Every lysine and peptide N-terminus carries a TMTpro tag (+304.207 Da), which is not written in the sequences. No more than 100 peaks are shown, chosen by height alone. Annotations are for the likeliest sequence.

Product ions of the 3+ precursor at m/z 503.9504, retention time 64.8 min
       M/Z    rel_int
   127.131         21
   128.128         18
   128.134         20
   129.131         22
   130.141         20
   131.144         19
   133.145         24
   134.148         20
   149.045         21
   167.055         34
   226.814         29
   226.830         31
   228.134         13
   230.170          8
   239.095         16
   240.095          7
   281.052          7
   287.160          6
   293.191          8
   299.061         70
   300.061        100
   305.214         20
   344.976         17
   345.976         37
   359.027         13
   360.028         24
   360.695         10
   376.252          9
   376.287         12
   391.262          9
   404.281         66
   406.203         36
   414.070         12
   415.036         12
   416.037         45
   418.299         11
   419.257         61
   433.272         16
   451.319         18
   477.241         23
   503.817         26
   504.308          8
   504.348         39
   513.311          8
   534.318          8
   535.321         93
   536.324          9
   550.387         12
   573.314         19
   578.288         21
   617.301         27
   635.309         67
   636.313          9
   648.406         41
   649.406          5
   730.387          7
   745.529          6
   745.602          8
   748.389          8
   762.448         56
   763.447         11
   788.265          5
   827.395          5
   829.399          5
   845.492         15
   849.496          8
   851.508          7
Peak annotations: 406.203 y4, 477.241 y5 +A, 578.288 y6 +T, 635.309 y7 +G, 748.389 y8 +L, 404.281 b1 +V, 535.321 b2 +M, 648.406 b3 +I, 762.448 b4 +N, 617.301 y7-H2O, 730.387 y8-H2O, 376.287 a1, 305.214 tag ion, 127.131 tag reporter, 128.128 tag reporter, 128.134 tag reporter, 129.131 tag reporter, 130.141 tag reporter, 131.144 tag reporter, 133.145 tag reporter, 134.148 tag reporter, 536.324 b2 iso1, 636.313 y7 iso1, 649.406 b3 iso1, 763.447 b4 iso1
Suggested sequence: VMINLGTAGSSR
How sure: 99%
Mods: only the fixed ones | Elemental formula: C57[13C]7H113N17[15N]2O20S | Calculated mass: 1508.8306 Da | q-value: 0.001 | Protein's organism: Bdellovibrio bacteriovorus | Precursor neutral mass: 1508.829 Da

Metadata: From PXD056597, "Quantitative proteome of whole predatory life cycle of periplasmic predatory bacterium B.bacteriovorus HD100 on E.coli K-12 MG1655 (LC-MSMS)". organism=Bdellovibrio bacteriovorus HD100. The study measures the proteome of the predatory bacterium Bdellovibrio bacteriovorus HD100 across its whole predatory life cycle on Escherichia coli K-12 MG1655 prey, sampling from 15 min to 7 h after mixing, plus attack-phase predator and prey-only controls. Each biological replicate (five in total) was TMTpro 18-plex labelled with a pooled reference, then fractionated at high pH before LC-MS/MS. The sample: strain: HD100 and K-12 MG1655; material: cell pellet; genotype: wild type; medium: Ca/HEPES buffer. Peptides were produced with trypsin as the protease. The experiment used Orbitrap Fusion Lumos as its mass spectrometer.